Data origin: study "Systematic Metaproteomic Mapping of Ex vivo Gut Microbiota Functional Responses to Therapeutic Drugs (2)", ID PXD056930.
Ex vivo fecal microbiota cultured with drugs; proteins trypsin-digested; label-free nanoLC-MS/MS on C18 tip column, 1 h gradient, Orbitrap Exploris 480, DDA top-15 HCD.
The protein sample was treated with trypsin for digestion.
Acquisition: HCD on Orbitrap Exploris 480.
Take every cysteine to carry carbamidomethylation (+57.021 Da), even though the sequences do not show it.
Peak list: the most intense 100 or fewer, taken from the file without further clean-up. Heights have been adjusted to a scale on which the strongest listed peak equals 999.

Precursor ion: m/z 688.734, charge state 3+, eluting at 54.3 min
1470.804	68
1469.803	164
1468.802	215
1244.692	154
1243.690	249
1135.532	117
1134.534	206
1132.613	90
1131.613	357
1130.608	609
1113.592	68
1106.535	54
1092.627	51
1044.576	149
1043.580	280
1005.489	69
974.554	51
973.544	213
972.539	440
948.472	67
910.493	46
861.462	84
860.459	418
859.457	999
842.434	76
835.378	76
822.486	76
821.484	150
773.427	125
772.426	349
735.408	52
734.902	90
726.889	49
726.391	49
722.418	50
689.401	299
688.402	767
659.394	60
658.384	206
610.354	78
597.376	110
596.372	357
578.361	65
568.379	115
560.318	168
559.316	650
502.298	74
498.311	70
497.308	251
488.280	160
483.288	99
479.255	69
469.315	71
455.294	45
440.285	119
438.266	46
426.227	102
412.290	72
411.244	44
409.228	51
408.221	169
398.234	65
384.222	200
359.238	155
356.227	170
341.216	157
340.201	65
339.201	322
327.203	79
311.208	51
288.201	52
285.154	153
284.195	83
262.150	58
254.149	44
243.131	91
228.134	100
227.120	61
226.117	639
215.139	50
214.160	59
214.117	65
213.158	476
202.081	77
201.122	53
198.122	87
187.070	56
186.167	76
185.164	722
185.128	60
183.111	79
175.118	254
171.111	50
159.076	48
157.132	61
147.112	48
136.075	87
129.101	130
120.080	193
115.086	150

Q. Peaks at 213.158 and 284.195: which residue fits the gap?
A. That is a gap of 71.037, so it matches alanine (A) (residue mass 71.037).

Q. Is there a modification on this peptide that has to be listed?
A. No, there is none to report.

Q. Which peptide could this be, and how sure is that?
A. IVAGVGVPQISAISNVAEALR
Confidence: confident

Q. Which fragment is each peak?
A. 157.132 is int. AI-CO | 159.076 is int. SA | 171.111 is int. VA | 175.118 is y1+ | 183.111 is int. IS-H2O | 185.128 is int. AI | 185.164 is a2+ | 186.167 is a2+ 13C | 198.122 is int. PQ-CO | 201.122 is int. IS | 202.081 is int. SN | 213.158 is b2+ | 214.117 is int. NV | 214.160 is b2+ 13C | 226.117 is int. PQ | 227.120 is int. PQ 13C | 228.134 is int. VAG | 254.149 is int. GVP | 284.195 is b3+ | 285.154 is int. NVA | 288.201 is y2+ | 327.203 is int. VAGV | 339.201 is int. PQI | 340.201 is int. PQI 13C | 341.216 is b4+ | 359.238 is y3+ | 412.290 is a5+ | 438.266 is int. VPQI | 440.285 is b5+ | 488.280 is y4+ | 497.308 is b6+ | 498.311 is b6+ 13C | 559.316 is y5+ | 560.318 is y5+ 13C | 568.379 is a7+ | 578.361 is b7-H2O+ | 596.372 is b7+ | 597.376 is b7+ 13C | 610.354 is int. PQISAI | 658.384 is y6+ | 726.391 is y14-NH3++ | 726.889 is y14-NH3++ 13C | 734.902 is y14++ | 735.408 is y14++ 13C | 772.426 is y7+ | 773.427 is y7+ 13C | 821.484 is b9+ | 822.486 is b9+ 13C | 842.434 is y8-NH3+ | 859.457 is y8+ | 860.459 is y8+ 13C | 861.462 is y8+ 13C2 | 972.539 is y9+ | 973.544 is y9+ 13C | 974.554 is y9+ 13C2 | 1043.580 is y10+ | 1044.576 is y10+ 13C | 1092.627 is b12+ | 1113.592 is y11-NH3+ | 1130.608 is y11+ | 1131.613 is y11+ 13C | 1132.613 is y11+ 13C2 | 1243.690 is y12+ | 1244.692 is y12+ 13C | 1468.802 is y14+ | 1469.803 is y14+ 13C | 1470.804 is y14+ 13C2

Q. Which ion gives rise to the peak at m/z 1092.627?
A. The ion b12+ gives the peak at m/z 1092.627; it corresponds to the first 12 residues (IVAGVGVPQISA), charge 1+.

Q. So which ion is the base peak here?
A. m/z 859.457 is assigned as y8+, that is, the last 8 residues (SNVAEALR), charge 1+.